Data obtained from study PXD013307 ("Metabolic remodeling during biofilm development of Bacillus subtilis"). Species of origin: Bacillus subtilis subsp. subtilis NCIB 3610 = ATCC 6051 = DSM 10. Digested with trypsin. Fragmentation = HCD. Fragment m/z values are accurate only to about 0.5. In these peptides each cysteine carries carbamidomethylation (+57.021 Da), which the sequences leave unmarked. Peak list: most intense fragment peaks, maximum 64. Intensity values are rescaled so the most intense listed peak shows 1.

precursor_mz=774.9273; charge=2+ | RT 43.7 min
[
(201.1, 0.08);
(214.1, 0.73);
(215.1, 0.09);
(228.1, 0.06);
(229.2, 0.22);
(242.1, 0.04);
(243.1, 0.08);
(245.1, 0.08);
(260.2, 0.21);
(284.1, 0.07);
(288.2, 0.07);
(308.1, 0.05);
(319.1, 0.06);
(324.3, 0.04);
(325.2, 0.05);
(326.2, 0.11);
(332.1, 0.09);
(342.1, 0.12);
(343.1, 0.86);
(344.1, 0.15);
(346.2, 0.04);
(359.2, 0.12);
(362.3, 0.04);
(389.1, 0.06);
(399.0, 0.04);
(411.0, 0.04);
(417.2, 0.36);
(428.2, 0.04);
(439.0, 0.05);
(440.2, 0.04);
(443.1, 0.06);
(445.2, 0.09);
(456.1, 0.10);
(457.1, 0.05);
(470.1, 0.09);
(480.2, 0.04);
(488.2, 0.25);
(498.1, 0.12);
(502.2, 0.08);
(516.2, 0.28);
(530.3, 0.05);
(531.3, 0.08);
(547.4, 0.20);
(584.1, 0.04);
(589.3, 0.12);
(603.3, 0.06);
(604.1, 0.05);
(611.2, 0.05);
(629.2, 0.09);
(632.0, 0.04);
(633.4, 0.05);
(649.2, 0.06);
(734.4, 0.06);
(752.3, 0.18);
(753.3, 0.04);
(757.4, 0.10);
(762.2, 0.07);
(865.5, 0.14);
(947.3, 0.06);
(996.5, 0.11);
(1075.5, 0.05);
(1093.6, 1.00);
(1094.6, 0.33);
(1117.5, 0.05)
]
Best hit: NVELPMIYSGIGKK
Match probability: 99%
Chemical formula: C70H117N17O20S; Precursor error: +1.2 ppm; Explained intensity: 51%; Backbone bonds with an ion: 10 of 13
Marked peaks:
[
(201.1, 0.08) ?;
(214.1, 0.73) b2;
(215.1, 0.09) ?;
(228.1, 0.06) ?;
(229.2, 0.22) ?;
(242.1, 0.04) ?;
(243.1, 0.08) ?;
(245.1, 0.08) ?;
(260.2, 0.21) ?;
(284.1, 0.07) ?;
(288.2, 0.07) ?;
(308.1, 0.05) ?;
(319.1, 0.06) ?;
(324.3, 0.04) ?;
(325.2, 0.05) b3-H2O;
(326.2, 0.11) ?;
(332.1, 0.09) y3;
(342.1, 0.12) ?;
(343.1, 0.86) b3;
(344.1, 0.15) ?;
(346.2, 0.04) ?;
(359.2, 0.12) ?;
(362.3, 0.04) ?;
(389.1, 0.06) ?;
(399.0, 0.04) ?;
(411.0, 0.04) ?;
(417.2, 0.36) ?;
(428.2, 0.04) ?;
(439.0, 0.05) ?;
(440.2, 0.04) ?;
(443.1, 0.06) ?;
(445.2, 0.09) y4;
(456.1, 0.10) b4;
(457.1, 0.05) ?;
(470.1, 0.09) ?;
(480.2, 0.04) ?;
(488.2, 0.25) ?;
(498.1, 0.12) ?;
(502.2, 0.08) y5;
(516.2, 0.28) ?;
(530.3, 0.05) ?;
(531.3, 0.08) ?;
(547.4, 0.20) y10^2;
(584.1, 0.04) ?;
(589.3, 0.12) y6;
(603.3, 0.06) ?;
(604.1, 0.05) ?;
(611.2, 0.05) ?;
(629.2, 0.09) ?;
(632.0, 0.04) ?;
(633.4, 0.05) ?;
(649.2, 0.06) ?;
(734.4, 0.06) y7-H2O;
(752.3, 0.18) y7;
(753.3, 0.04) y7 M+1;
(757.4, 0.10) ?;
(762.2, 0.07) ?;
(865.5, 0.14) y8;
(947.3, 0.06) ?;
(996.5, 0.11) y9;
(1075.5, 0.05) y10-H2O;
(1093.6, 1.00) y10;
(1094.6, 0.33) y10 M+1;
(1117.5, 0.05) ?
]